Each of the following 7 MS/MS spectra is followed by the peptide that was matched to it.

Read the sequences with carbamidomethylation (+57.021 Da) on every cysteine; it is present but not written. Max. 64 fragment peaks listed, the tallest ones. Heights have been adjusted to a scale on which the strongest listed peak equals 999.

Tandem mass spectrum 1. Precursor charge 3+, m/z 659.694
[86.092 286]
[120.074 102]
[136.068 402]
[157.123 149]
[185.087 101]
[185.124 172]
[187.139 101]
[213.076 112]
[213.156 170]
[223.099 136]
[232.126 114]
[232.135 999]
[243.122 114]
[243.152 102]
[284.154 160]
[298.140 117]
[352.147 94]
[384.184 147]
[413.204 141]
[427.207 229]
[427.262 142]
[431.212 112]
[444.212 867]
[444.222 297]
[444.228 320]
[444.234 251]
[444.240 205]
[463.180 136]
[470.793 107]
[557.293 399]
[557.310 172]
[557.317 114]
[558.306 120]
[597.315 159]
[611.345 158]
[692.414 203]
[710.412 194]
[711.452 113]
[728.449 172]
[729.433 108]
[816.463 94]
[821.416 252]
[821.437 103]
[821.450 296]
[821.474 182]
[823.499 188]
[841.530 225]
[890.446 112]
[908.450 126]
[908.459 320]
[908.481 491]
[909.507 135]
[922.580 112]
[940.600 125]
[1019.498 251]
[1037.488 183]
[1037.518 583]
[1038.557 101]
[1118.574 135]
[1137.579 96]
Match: LALETTVLVESYTLPDGR (90%)
Chemical formula: C88H145N21O30
Intensity explained: 17%
Protein's organism: Homo sapiens
What each peak is:
m/z 427.262: b4
m/z 444.222: y4
m/z 557.310: y5
m/z 611.345: b6-H2O
m/z 710.412: b7-H2O
m/z 821.416: y7
m/z 823.499: b8-H2O
m/z 890.446: y8-H2O
m/z 908.450: y8
m/z 1019.498: y9-H2O
m/z 1037.488: y9

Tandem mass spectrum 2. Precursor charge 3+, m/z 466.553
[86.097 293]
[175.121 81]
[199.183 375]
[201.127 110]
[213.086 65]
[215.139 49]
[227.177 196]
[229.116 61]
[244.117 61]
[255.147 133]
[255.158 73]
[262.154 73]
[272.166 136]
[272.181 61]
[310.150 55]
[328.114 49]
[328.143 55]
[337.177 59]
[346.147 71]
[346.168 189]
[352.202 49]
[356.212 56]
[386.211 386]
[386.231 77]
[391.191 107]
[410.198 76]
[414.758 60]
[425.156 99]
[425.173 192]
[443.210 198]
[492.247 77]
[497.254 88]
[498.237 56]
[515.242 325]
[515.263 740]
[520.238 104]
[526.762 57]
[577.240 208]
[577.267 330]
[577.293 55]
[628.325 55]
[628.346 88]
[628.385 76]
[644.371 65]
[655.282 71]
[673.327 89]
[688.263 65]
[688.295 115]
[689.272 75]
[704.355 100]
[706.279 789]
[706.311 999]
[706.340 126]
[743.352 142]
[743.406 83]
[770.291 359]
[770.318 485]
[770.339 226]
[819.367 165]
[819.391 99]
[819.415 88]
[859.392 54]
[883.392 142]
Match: KGCPPDDIENPR (99%)
Chemical formula: C57H92N18O21S
Intensity explained: 29%
Protein's organism: Homo sapiens
What each peak is:
m/z 86.097: Imm-L/I
m/z 175.121: y1
m/z 255.147: y2-NH3
m/z 328.114: internal-PDD
m/z 328.143: b6^2+
m/z 386.211: y3
m/z 443.210: b4
m/z 497.254: y4-H2O
m/z 498.237: y4-NH3
m/z 515.263: y4
m/z 526.762: y9^2+
m/z 628.346: y5
m/z 655.282: b6
m/z 770.318: b7
m/z 883.392: b8

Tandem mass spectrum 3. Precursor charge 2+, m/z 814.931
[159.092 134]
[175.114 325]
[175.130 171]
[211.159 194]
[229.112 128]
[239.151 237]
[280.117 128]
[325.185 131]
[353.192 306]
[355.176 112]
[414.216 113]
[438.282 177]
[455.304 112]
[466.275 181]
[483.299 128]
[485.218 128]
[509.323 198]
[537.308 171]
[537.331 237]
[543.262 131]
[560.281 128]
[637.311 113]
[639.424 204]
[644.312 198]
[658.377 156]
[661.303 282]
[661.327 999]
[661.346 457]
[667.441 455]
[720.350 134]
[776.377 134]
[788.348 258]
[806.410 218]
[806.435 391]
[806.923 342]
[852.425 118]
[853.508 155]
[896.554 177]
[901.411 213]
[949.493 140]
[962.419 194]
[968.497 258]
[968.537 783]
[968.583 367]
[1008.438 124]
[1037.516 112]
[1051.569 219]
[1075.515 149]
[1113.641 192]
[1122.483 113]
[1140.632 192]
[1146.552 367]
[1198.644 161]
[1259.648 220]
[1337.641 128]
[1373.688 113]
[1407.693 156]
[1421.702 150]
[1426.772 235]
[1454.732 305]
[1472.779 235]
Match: RVNLAIWDTAGQER (98%)
Chemical formula: C70H113N23O22
Intensity explained: 42%
Protein's organism: Homo sapiens
What each peak is:
m/z 159.092: Imm-W
m/z 239.151: b2-NH3
m/z 353.192: b3-NH3
m/z 414.216: y3-H2O
m/z 466.275: b4-NH3
m/z 483.299: b4
m/z 537.308: b5-NH3
m/z 543.262: y5-NH3
m/z 560.281: y5
m/z 644.312: y6-NH3
m/z 661.327: y6
m/z 806.410: parent-NH3^2+
m/z 853.508: b7
m/z 962.419: y8
m/z 968.537: b8
m/z 1051.569: b9-H2O
m/z 1075.515: y9
m/z 1140.632: b10
m/z 1146.552: y10
m/z 1259.648: y11
m/z 1373.688: y12
m/z 1454.732: b13

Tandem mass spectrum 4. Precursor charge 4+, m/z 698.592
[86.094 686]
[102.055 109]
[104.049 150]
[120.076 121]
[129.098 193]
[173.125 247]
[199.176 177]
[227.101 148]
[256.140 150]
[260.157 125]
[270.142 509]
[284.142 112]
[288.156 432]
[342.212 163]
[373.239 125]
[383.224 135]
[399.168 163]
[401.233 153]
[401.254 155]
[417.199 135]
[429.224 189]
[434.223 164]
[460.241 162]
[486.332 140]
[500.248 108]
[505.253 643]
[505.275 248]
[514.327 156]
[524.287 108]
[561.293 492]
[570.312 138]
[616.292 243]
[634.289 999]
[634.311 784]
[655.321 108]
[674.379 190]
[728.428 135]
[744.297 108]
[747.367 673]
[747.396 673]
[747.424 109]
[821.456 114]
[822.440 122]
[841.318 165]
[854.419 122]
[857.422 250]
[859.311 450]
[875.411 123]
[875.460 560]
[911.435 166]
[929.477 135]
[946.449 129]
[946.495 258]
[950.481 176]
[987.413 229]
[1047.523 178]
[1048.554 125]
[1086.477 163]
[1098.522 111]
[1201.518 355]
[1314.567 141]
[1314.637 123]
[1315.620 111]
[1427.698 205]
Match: SSILLDVKPWDDETDMAQLEACVR (90%)
Chemical formula: C119H191N31O42S2
Intensity explained: 45%
Protein's organism: Homo sapiens
What each peak is:
m/z 86.094: Imm-L/I
m/z 102.055: Imm-E
m/z 260.157: a3
m/z 270.142: b3-H2O
m/z 288.156: b3
m/z 383.224: b4-H2O
m/z 399.168: internal-PWD
m/z 401.233: b4
m/z 417.199: y3-NH3
m/z 429.224: y7-H2O^2+
m/z 434.223: y3
m/z 486.332: a5
m/z 505.253: y4
m/z 514.327: b5
m/z 616.292: y5-H2O
m/z 634.289: y5
m/z 728.428: b7
m/z 747.396: y6
m/z 857.422: y7-H2O
m/z 875.460: y7
m/z 946.495: y8

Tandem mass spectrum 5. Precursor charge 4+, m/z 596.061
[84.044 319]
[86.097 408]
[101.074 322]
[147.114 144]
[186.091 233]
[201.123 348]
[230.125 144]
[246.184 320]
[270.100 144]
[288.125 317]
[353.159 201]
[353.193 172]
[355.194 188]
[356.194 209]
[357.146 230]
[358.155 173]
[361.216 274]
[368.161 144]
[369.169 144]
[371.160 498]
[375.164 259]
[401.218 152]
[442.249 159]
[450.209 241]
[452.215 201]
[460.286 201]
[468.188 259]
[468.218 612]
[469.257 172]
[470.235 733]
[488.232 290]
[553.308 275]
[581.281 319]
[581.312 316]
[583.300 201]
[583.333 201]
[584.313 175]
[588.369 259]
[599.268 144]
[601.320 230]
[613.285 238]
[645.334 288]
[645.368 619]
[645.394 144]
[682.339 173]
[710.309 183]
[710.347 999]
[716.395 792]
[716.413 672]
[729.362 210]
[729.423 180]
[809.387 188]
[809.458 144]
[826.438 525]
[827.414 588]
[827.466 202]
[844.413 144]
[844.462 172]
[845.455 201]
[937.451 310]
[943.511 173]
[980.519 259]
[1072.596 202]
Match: ATDLSIQPPSADLEVQAGQVDVK (90%)
Chemical formula: C102H169N27O38
Intensity explained: 41%
Protein's organism: Homo sapiens
What each peak is:
m/z 84.044: Imm-E-H2O
m/z 86.097: Imm-L/I
m/z 147.114: y1
m/z 246.184: y2
m/z 288.125: b3
m/z 356.194: internal-VQAG
m/z 361.216: y3
m/z 371.160: internal-PSAD
m/z 460.286: y4
m/z 470.235: b5-H2O
m/z 488.232: b5
m/z 583.300: b6-H2O
m/z 584.313: y11-H2O^2+
m/z 601.320: b6
m/z 613.285: internal-PSADLE
m/z 645.368: y6
m/z 716.395: y7
m/z 826.438: b8
m/z 827.414: y8-NH3
m/z 844.462: y8
m/z 943.511: y9

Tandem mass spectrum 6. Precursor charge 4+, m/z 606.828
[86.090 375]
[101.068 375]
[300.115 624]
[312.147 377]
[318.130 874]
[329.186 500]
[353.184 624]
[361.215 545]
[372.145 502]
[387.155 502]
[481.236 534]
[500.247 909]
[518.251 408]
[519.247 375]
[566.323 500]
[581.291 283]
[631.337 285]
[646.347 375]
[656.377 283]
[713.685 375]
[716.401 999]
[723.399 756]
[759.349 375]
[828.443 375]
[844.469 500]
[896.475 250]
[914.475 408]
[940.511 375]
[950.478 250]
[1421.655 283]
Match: TTDISIQPPSAQLEVQAGQVDVK (90%)
Chemical formula: C104H174N28O38
Intensity explained: 44%
Protein's organism: Homo sapiens
What each peak is:
m/z 300.115: b3-H2O
m/z 318.130: b3
m/z 329.186: internal-SIQ
m/z 353.184: internal-PPSA
m/z 361.215: y3
m/z 500.247: b5-H2O
m/z 518.251: b5
m/z 631.337: b6
m/z 716.401: y7
m/z 844.469: y8

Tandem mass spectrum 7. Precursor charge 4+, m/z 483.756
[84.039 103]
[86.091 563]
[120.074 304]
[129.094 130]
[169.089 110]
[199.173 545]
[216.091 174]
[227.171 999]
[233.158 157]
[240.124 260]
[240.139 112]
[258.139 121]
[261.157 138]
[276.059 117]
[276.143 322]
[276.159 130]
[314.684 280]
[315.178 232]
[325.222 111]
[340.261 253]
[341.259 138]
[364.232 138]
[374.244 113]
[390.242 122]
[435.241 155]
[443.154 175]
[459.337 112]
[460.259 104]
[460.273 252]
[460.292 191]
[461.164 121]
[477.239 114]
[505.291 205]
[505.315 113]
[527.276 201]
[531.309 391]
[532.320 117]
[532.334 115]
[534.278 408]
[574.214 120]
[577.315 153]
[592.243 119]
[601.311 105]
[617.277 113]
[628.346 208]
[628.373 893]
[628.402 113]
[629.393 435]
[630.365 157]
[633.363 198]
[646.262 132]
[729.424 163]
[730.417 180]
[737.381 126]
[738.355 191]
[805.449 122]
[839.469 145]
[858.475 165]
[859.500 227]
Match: LLLFSDGNSQGATPAAIEK (90%)
Chemical formula: C85H138N22O29
Intensity explained: 21%
Protein's organism: Homo sapiens
What each peak is:
m/z 276.159: y2
m/z 314.684: y6^2+
m/z 340.261: b3
m/z 374.244: internal-LLF
m/z 460.273: y4
m/z 531.309: y5
m/z 628.373: y6
m/z 729.424: y7
m/z 839.469: y9-H2O

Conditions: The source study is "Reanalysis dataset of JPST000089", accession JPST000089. The sample was obtained from Homo sapiens. Proteolysis: trypsin. The mass spectrometer was TripleTOF 5600.